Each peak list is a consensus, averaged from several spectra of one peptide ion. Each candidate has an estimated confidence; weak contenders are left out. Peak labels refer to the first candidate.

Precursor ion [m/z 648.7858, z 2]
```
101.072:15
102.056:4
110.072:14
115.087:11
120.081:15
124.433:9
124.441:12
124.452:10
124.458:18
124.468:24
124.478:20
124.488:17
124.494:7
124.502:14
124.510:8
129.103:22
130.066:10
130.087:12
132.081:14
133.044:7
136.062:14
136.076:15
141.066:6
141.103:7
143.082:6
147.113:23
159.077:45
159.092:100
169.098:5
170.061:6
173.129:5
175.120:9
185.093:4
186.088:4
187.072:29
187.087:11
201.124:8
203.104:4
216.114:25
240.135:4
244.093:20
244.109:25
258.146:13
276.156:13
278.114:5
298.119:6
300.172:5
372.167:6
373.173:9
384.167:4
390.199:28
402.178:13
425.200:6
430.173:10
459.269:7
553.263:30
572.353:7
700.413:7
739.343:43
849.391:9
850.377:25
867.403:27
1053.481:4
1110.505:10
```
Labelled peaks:
147.113: y1 +K
276.156: y2 +E
390.199: y3 +N
553.263: y4 +Y
739.343: y5 +W
867.403: y6 +Q
1053.481: y7 +W
1110.505: y8 +G
187.072: b2 +DA
244.093: b3 +G
430.173: b4 +W
129.103: y1-H2O
130.087: y1-NH3
258.146: y2-H2O
373.173: y3-NH3
849.391: y6-H2O
850.377: y6-NH3
425.200: y6-H2O 2+
159.077: a2
402.178: a4
216.114: GW-CO internal
244.109: GW internal
278.114: YN internal
372.167: GWQ internal
101.072: Q immonium
102.056: E immonium
136.076: Y immonium
159.092: W immonium
Sequences that fit:
1. DAGWQWYNEK 99%
Share of listed intensity explained: 63%
Protein's organism: Escherichia coli
Residues whose order the peaks leave open: D1-A2

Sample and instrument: Sample origin: Escherichia coli. How were the ions fragmented? By HCD.